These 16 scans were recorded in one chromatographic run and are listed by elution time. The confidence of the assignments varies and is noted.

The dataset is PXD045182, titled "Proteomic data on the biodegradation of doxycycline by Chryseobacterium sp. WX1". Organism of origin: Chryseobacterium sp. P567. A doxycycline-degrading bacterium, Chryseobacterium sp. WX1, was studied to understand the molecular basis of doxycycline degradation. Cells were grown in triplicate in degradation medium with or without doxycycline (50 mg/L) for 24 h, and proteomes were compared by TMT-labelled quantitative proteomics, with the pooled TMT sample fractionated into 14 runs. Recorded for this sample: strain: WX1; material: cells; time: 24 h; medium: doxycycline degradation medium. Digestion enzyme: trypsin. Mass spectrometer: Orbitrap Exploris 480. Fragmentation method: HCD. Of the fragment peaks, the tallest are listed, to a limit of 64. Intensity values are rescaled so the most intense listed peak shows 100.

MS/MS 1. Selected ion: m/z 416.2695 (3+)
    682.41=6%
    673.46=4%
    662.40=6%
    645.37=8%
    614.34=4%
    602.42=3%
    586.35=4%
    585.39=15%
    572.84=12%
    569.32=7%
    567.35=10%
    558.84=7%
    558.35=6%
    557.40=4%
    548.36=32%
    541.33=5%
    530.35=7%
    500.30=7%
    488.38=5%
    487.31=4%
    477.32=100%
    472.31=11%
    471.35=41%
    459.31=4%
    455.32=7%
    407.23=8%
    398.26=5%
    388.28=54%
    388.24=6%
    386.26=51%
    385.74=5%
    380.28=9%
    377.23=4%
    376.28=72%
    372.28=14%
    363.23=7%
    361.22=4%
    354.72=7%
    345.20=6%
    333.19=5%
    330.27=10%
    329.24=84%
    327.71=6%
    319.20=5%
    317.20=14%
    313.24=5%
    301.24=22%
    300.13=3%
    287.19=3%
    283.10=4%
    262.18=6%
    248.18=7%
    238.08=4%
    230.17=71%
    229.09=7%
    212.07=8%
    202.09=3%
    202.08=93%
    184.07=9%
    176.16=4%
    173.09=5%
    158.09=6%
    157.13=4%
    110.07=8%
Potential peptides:
* LK(tmt)NNATK(tmt) - almost certain
Residues whose order the peaks leave open: none
Explained peaks: {"y1": 376.28, "y2": 477.32, "y3": 548.36, "y4": 662.40, "y6²⁺": 567.35, "b2": 471.35, "b3": 585.39, "b5²⁺": 385.74, "y2-H2O": 459.31, "y3-H2O": 530.35, "y4-NH3": 645.37, "y6-H2O²⁺": 558.35, "y6-NH3²⁺": 558.84, "b4-NH3": 682.41, "b5-NH3²⁺": 377.23, "a3": 557.40, "internal NNA": 300.13, "internal K(tmt)NN": 586.35, "tag ion": 230.17}

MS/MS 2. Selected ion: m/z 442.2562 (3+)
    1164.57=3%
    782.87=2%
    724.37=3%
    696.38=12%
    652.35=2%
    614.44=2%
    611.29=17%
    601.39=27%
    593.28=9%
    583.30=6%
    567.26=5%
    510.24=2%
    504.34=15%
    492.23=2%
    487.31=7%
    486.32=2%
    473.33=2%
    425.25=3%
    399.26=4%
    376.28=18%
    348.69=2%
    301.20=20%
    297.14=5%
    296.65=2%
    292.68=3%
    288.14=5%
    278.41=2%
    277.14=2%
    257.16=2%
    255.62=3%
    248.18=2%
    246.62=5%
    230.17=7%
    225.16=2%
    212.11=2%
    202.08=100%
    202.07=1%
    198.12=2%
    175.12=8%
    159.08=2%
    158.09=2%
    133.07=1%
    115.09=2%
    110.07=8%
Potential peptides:
* RHESTIPQK(tmt) - almost certain
Residues whose order the peaks leave open: R1-E3
Explained peaks: {"y1": 376.28, "y2": 504.34, "y3": 601.39, "y3²⁺": 301.20, "b3²⁺": 212.11, "b4": 510.24, "b4²⁺": 255.62, "b5": 611.29, "b6": 724.37, "y2-H2O": 486.32, "y2-NH3": 487.31, "y3-NH3²⁺": 292.68, "b2-NH3": 277.14, "b4-H2O": 492.23, "b4-H2O²⁺": 246.62, "b5-H2O": 593.28, "b5-H2O²⁺": 297.14, "a5": 583.30, "a6": 696.38, "immonium H": 110.07, "tag ion": 230.17}

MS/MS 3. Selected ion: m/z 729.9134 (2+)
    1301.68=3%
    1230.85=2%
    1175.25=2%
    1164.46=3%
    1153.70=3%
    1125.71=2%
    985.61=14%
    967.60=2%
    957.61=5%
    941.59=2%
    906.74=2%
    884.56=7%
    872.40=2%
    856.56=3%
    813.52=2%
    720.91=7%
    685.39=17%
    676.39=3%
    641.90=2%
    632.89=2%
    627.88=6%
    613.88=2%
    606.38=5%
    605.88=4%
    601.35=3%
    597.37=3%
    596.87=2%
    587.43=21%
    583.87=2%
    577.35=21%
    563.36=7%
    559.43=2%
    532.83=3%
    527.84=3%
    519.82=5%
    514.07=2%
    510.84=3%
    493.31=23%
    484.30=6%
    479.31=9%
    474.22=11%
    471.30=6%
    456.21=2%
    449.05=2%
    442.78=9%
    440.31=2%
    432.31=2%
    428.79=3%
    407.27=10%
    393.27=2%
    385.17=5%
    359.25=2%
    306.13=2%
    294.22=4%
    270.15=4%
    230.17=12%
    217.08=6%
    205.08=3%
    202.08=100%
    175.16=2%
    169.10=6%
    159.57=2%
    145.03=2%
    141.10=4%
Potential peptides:
* (tmt)-K(tmt)PEATPATDA - almost certain
Residues whose order the peaks leave open: P2-E3, P6-A7
Explained peaks: {"y2": 205.08, "y3": 306.13, "y5": 474.22, "y9": 872.40, "b1": 587.43, "b3": 813.52, "b4": 884.56, "b5": 985.61, "b5²⁺": 493.31, "b7": 1153.70, "b7²⁺": 577.35, "b8²⁺": 627.88, "b9²⁺": 685.39, "y5-H2O": 456.21, "b5-H2O": 967.60, "b5-H2O²⁺": 484.30, "b6-H2O²⁺": 532.83, "b9-H2O²⁺": 676.39, "a1": 559.43, "a4": 856.56, "a5": 957.61, "a7": 1125.71, "p-H2O²⁺": 720.91, "internal ATP": 270.15, "internal PATD": 385.17, "tag ion": 230.17}

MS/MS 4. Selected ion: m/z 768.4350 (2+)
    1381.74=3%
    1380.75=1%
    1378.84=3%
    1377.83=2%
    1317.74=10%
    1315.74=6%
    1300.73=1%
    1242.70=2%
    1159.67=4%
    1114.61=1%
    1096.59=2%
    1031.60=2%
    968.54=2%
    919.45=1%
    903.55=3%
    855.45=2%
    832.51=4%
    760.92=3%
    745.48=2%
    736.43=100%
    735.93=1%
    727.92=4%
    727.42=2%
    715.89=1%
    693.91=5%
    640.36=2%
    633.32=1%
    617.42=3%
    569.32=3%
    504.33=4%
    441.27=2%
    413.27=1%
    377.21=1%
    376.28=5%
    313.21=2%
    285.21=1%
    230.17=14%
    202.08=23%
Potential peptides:
* (tmt)-M(ox)GAQASQIQK(tmt) - highly likely
Residues whose order the peaks leave open: G2-A3
Explained peaks: {"y1": 376.28, "y2": 504.33, "y3": 617.42, "y4": 745.48, "y5": 832.51, "y6": 903.55, "y7": 1031.60, "y9": 1159.67, "b1": 377.21, "b4": 633.32, "b7": 919.45, "b3-CH4SO": 441.27, "b4-CH4SO": 569.32, "b5-CH4SO": 640.36, "b7-CH4SO": 855.45, "b8-CH4SO": 968.54, "b9-CH4SO": 1096.59, "p-CH4SO²⁺": 736.43, "tag ion": 230.17}

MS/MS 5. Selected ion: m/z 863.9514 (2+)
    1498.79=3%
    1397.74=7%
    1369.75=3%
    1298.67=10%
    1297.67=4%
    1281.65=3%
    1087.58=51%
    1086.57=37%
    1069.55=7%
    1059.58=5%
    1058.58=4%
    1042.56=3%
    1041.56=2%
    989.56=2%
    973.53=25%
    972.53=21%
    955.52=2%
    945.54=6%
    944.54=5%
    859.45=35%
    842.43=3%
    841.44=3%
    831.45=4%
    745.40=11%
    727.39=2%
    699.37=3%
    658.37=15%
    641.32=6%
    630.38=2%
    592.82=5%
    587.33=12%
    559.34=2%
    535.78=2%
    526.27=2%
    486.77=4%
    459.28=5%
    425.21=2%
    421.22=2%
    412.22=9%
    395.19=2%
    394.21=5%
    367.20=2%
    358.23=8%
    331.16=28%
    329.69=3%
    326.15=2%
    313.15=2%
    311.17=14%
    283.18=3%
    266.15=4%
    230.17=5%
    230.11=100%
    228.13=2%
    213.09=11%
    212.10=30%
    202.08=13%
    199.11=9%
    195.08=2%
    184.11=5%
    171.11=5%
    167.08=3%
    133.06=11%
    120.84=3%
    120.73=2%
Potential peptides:
* (tmt)-QTQASNINPNVTPN - almost certain
Residues whose order the peaks leave open: P9-N10
Explained peaks: {"y1": 133.06, "y2": 230.11, "y3": 331.16, "y6": 641.32, "b1": 358.23, "b2": 459.28, "b3": 587.33, "b4": 658.37, "b5": 745.40, "b6": 859.45, "b7": 972.53, "b8": 1086.57, "b10": 1297.67, "y2-H2O": 212.10, "y2-NH3": 213.09, "y3-H2O": 313.15, "y4-H2O": 412.22, "y5-H2O": 526.27, "b5-H2O": 727.39, "b6-H2O": 841.44, "b8-NH3": 1069.55, "a3": 559.34, "a4": 630.38, "a6": 831.45, "a7": 944.54, "a8": 1058.58, "internal TP-CO": 171.11, "internal TP": 199.11, "internal NI": 228.13, "internal PNV": 311.17, "internal NPN": 326.15, "internal NPNV": 425.21, "tag ion": 230.17, "a7 isotope": 945.54, "b7 isotope": 973.53}

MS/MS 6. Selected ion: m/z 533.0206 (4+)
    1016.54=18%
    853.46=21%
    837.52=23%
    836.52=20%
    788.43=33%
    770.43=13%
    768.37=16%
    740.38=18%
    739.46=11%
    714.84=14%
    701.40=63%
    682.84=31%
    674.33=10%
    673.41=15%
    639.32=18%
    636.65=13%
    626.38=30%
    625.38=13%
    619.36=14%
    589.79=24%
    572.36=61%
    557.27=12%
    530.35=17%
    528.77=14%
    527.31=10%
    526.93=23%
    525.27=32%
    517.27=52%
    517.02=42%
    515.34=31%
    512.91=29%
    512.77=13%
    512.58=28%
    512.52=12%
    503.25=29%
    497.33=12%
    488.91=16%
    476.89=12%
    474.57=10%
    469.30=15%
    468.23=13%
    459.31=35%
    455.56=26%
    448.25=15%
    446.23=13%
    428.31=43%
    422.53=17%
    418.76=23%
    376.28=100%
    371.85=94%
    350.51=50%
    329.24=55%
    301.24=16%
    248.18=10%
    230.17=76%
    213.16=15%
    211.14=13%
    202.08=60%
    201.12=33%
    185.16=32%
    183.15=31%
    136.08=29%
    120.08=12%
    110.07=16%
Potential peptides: unassigned

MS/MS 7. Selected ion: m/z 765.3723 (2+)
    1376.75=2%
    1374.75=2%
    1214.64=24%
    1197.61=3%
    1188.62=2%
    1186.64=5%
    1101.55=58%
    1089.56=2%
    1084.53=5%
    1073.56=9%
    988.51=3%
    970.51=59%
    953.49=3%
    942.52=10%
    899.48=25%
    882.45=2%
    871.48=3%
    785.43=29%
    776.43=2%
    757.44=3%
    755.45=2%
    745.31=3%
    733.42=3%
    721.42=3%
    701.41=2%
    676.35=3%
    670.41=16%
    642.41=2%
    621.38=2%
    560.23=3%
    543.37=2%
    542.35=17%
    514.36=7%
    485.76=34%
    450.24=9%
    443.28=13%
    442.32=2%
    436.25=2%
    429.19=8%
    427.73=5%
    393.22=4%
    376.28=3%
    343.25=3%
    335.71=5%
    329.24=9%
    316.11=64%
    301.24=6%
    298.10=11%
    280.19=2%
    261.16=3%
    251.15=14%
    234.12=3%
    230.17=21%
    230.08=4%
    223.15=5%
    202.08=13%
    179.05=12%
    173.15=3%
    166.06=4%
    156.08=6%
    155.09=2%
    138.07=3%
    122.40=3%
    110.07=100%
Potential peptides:
* (tmt)-VNVQDNAMLHC(cam) - almost certain
Residues whose order the peaks leave open: none
Explained peaks: {"y1": 179.05, "y2": 316.11, "y3": 429.19, "y4": 560.23, "y6": 745.31, "b1": 329.24, "b2": 443.28, "b3": 542.35, "b4": 670.41, "b5": 785.43, "b6": 899.48, "b7": 970.51, "b8": 1101.55, "b9": 1214.64, "b10²⁺": 676.35, "y2-H2O": 298.10, "b6-NH3": 882.45, "b7-NH3": 953.49, "b8-NH3": 1084.53, "b9-NH3": 1197.61, "a1": 301.24, "a3": 514.36, "a4": 642.41, "a5": 757.44, "a6": 871.48, "a7": 942.52, "a8": 1073.56, "a9": 1186.64, "internal LH-CO": 223.15, "internal DN": 230.08, "internal LH": 251.15, "immonium H": 110.07, "tag ion": 230.17}

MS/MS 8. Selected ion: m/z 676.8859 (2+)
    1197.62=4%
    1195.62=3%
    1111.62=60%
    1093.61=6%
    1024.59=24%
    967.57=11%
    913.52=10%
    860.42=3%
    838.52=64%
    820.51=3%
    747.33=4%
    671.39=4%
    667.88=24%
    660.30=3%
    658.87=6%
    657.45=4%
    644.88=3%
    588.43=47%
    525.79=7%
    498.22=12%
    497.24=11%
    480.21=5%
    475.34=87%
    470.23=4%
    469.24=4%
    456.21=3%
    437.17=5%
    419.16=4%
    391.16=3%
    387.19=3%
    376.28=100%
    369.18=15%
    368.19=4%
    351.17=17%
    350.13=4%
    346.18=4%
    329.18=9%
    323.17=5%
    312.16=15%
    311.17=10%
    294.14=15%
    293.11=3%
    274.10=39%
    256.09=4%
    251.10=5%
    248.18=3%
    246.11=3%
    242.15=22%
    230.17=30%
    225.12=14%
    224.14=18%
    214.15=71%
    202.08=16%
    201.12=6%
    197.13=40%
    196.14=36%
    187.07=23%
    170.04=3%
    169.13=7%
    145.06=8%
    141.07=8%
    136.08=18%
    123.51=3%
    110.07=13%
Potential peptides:
* QLSGEYSLVK(tmt) - almost certain
Residues whose order the peaks leave open: Q1-L2, Y6-S7
Explained peaks: {"y1": 376.28, "y2": 475.34, "y3": 588.43, "y5": 838.52, "y6": 967.57, "y7": 1024.59, "y8": 1111.62, "b2": 242.15, "b3": 329.18, "y4-H2O": 657.45, "y5-H2O": 820.51, "y8-H2O": 1093.61, "b2-H2O": 224.14, "b2-NH3": 225.12, "b3-H2O": 311.17, "b3-NH3": 312.16, "b4-H2O": 368.19, "b4-NH3": 369.18, "b5-H2O": 497.24, "b5-NH3": 498.22, "b6-H2O": 660.30, "b7-H2O": 747.33, "b8-H2O": 860.42, "a2": 214.15, "p-H2O²⁺": 667.88, "internal SG": 145.06, "internal GE": 187.07, "internal LS": 201.12, "internal YS": 251.10, "internal SGE-H2O": 256.09, "internal SGE": 274.10, "internal EY": 293.11, "internal GEY": 350.13, "internal LSGE": 387.19, "internal SGEY": 437.17, "immonium Y": 136.08, "tag ion": 230.17}

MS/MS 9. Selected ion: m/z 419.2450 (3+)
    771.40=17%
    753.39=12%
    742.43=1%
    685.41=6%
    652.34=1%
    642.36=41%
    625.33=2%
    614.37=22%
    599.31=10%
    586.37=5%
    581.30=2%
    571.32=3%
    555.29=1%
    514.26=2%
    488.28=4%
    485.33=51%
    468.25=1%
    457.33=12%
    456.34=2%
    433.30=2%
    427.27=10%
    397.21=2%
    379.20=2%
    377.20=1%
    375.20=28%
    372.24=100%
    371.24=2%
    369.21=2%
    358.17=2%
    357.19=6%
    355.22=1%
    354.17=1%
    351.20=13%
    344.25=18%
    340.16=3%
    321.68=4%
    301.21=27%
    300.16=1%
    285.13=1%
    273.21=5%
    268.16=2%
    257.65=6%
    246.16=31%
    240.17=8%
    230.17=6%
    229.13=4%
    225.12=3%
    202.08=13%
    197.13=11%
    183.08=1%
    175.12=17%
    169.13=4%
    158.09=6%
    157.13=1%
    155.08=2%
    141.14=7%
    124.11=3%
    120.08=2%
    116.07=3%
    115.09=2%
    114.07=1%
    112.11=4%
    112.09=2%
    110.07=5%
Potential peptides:
* (tmt)-AALEAT(-h2o)LEAR - highly likely
Residues whose order the peaks leave open: none
Explained peaks: {"y1": 175.12, "y2": 246.16, "y3": 375.20, "y4": 488.28, "y5": 571.32, "y6": 642.36, "y6²⁺": 321.68, "y7": 771.40, "b1": 301.21, "b2": 372.24, "b3": 485.33, "b4": 614.37, "b5": 685.41, "y1-NH3": 158.09, "y2-NH3": 229.13, "y3-H2O": 357.19, "y3-NH3": 358.17, "y6-NH3": 625.33, "y7-H2O": 753.39, "y7-H2O²⁺": 377.20, "a1": 273.21, "a2": 344.25, "a3": 457.33, "a4": 586.37, "internal AT(-h2o)": 155.08, "internal T(-h2o)L-CO": 169.13, "internal T(-h2o)L": 197.13, "internal AT(-h2o)L": 268.16, "internal LEAT(-h2o)": 397.21, "immonium R-NH3": 112.09, "tag ion": 230.17}

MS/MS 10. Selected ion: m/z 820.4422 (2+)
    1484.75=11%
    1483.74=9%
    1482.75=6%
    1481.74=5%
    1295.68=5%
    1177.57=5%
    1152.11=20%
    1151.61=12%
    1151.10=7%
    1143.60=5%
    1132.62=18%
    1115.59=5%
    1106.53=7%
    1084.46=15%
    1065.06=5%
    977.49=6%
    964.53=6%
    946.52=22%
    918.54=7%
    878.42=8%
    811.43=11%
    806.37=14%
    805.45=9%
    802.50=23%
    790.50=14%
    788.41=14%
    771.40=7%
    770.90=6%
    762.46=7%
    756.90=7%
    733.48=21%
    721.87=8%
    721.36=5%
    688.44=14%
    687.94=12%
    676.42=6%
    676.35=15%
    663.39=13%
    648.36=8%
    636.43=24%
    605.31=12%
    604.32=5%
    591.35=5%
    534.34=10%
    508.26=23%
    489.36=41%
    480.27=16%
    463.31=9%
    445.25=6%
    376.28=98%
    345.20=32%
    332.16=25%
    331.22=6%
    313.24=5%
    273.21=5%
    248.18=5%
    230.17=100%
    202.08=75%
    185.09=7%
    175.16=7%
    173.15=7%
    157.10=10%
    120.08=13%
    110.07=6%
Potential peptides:
* (tmt)-DYPAW(ox)VEASK(tmt) - highly likely
Residues whose order the peaks leave open: none
Explained peaks: {"y1": 376.28, "y2": 463.31, "y3": 534.34, "y4": 663.39, "y5": 762.46, "y6": 964.53, "y8": 1132.62, "y9": 1295.68, "b1": 345.20, "b2": 508.26, "b3": 605.31, "b4": 676.35, "b5": 878.42, "b6": 977.49, "b7": 1106.53, "b8": 1177.57, "y6-H2O": 946.52, "y8-NH3": 1115.59, "a2": 480.27, "a4": 648.36, "p-H2O²⁺": 811.43, "internal YPA": 332.16, "tag ion": 230.17}

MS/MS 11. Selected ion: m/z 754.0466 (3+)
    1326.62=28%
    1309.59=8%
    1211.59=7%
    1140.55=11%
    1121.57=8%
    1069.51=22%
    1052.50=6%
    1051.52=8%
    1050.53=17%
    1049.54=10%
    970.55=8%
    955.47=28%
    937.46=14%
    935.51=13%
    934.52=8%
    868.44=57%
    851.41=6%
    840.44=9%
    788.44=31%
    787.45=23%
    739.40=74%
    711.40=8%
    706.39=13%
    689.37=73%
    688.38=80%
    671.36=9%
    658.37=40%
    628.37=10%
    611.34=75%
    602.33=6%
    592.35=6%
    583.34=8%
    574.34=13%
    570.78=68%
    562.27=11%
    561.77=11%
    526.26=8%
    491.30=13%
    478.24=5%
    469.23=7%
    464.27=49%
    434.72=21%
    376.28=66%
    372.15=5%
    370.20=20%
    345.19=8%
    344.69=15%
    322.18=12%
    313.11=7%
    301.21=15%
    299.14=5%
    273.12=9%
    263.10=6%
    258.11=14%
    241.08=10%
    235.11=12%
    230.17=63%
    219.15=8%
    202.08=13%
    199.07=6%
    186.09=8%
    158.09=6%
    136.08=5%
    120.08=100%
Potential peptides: no reliable match

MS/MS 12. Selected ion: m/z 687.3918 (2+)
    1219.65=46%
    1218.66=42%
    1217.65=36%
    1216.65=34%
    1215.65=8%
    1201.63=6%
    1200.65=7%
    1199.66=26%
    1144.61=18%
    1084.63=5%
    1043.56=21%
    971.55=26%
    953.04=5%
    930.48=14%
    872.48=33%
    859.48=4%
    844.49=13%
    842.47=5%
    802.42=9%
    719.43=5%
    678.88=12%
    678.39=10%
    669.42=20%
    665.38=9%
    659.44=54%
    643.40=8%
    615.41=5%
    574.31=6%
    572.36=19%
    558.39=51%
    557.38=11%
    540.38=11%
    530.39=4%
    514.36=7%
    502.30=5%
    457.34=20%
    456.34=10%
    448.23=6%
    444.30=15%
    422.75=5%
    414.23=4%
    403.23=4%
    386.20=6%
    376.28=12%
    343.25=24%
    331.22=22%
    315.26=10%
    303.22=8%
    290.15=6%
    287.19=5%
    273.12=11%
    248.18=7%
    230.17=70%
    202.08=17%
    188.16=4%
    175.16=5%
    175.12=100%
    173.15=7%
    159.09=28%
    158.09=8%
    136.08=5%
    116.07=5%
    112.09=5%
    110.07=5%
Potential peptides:
* (tmt)-TLQNWVIDR - almost certain
Residues whose order the peaks leave open: N4-W5
Explained peaks: {"y1": 175.12, "y2": 290.15, "y3": 403.23, "y4": 502.30, "y6": 802.42, "y7": 930.48, "y8": 1043.56, "b1": 331.22, "b2": 444.30, "b3": 572.36, "b5": 872.48, "b6": 971.55, "b7": 1084.63, "b8": 1199.66, "y1-NH3": 158.09, "y2-NH3": 273.12, "y3-NH3": 386.20, "a1": 303.22, "a5": 844.49, "p-H2O²⁺": 678.39, "p-NH3²⁺": 678.88, "immonium R-NH3": 112.09, "immonium W": 159.09, "tag ion": 230.17}

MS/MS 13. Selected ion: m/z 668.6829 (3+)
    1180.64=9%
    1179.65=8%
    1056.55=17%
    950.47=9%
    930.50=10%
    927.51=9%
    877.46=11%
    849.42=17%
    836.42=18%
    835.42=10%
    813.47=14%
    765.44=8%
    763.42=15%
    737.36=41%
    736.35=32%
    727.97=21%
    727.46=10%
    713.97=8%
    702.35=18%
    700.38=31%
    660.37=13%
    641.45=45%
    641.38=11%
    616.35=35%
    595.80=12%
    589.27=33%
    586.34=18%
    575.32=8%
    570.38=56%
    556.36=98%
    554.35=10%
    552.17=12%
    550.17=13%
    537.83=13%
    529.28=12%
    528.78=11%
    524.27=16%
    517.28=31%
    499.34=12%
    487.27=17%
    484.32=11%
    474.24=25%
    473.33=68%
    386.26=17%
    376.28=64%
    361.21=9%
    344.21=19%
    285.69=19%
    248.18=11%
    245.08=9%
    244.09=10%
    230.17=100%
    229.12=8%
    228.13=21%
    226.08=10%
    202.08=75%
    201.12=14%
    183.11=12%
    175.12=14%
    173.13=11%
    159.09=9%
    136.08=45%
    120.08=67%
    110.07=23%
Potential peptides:
* (tmt)-EQVNLNEVFLN(deam)ANNR - highly likely
Residues whose order the peaks leave open: E1-Q2, A12-N14
Explained peaks: {"y1": 175.12, "y4": 474.24, "y5": 589.27, "y6": 702.35, "y7": 849.42, "b2": 487.27, "b3": 586.34, "b4": 700.38, "b5": 813.47, "b6": 927.51, "b7": 1056.55, "immonium F": 120.08, "tag ion": 230.17}

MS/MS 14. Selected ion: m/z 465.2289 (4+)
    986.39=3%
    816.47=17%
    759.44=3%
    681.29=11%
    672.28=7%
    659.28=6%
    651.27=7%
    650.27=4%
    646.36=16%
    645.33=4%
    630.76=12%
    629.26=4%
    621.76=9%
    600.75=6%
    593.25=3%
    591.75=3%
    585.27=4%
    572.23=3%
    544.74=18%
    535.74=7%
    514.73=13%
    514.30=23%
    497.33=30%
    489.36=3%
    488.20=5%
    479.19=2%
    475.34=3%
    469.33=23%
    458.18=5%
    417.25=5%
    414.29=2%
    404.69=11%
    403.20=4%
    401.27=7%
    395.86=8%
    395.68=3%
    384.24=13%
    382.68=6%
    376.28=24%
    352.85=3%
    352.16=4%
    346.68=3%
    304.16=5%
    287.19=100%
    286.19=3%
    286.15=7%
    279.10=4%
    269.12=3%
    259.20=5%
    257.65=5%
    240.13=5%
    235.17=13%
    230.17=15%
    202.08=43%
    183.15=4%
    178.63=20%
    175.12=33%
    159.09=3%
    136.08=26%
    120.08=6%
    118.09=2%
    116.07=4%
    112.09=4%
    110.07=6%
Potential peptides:
* (tmt)-GPITGDLYEMPLER with a calcium ion in place of two protons (+37.947 Da) (unlocalised) - highly likely
Explained peaks: {"y1": 175.12, "y2": 304.16, "y3": 417.25, "y4": 514.30, "y4²⁺": 257.65, "y5": 645.33, "y7²⁺": 488.20, "y8²⁺": 544.74, "y10²⁺": 630.76, "y11²⁺": 681.29, "b1": 287.19, "b2": 384.24, "b3": 497.33, "y2-H2O": 286.15, "y7-H2O²⁺": 479.19, "y8-H2O²⁺": 535.74, "y9-H2O²⁺": 593.25, "y10-H2O²⁺": 621.76, "y11-H2O²⁺": 672.28, "a1": 259.20, "a3": 469.33, "immonium R-NH3": 112.09, "immonium Y": 136.08, "tag ion": 230.17}

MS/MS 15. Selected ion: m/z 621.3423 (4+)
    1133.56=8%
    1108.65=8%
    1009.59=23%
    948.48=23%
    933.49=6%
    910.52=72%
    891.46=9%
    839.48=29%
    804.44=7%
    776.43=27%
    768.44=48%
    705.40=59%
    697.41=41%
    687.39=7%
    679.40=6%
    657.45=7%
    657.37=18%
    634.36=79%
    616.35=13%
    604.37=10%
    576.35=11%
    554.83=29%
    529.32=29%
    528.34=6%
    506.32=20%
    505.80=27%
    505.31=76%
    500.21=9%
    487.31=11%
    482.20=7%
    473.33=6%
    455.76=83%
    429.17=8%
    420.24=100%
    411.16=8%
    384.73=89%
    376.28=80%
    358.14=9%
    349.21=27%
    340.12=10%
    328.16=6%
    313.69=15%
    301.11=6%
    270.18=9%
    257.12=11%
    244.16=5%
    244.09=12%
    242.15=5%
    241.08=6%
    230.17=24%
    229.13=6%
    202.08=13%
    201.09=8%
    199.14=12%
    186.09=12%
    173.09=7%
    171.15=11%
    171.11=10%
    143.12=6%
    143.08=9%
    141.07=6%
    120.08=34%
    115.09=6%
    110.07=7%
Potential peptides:
* (tmt)-GIEPAAAAVVVAAGGAGDAAEEK(tmt) - almost certain
Residues whose order the peaks leave open: G1-E3, P4-A5, V11-A13, G14-A16
Explained peaks: {"y1": 376.28, "y2": 505.31, "y3": 634.36, "y4": 705.40, "y5": 776.43, "y6": 891.46, "y7": 948.48, "y10": 1133.56, "b3": 529.32, "b5": 697.41, "b6": 768.44, "b7": 839.48, "b8": 910.52, "b9": 1009.59, "b10": 1108.65, "y2-H2O": 487.31, "y2-H2O²⁺": 244.16, "y3-H2O": 616.35, "y4-H2O": 687.39, "b5-H2O": 679.40, "internal AA-CO": 115.09, "internal AA": 143.08, "internal AV-CO": 143.12, "internal AV": 171.11, "internal VV-CO": 171.15, "internal AE-CO": 173.09, "internal AGG": 186.09, "internal VV": 199.14, "internal AE": 201.09, "internal AAV": 242.15, "internal AGD": 244.09, "internal AAGG": 257.12, "internal AVV": 270.18, "internal GAGD": 301.11, "tag ion": 230.17}

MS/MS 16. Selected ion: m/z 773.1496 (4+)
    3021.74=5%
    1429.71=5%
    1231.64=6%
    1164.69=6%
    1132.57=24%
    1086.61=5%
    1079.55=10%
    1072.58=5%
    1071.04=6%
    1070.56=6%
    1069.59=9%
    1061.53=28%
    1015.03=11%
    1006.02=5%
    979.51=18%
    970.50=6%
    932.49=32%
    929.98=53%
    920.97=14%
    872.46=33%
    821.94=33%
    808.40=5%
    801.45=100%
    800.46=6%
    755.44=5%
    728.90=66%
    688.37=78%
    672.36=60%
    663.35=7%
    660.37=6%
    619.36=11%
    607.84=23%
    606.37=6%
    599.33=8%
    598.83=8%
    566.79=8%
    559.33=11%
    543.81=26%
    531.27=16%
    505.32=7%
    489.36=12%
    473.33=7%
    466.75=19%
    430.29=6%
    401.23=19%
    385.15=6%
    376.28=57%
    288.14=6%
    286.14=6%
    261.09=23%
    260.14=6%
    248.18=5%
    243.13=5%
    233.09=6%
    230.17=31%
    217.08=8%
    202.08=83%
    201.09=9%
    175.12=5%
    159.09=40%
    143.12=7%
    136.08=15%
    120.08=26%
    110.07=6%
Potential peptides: no confident match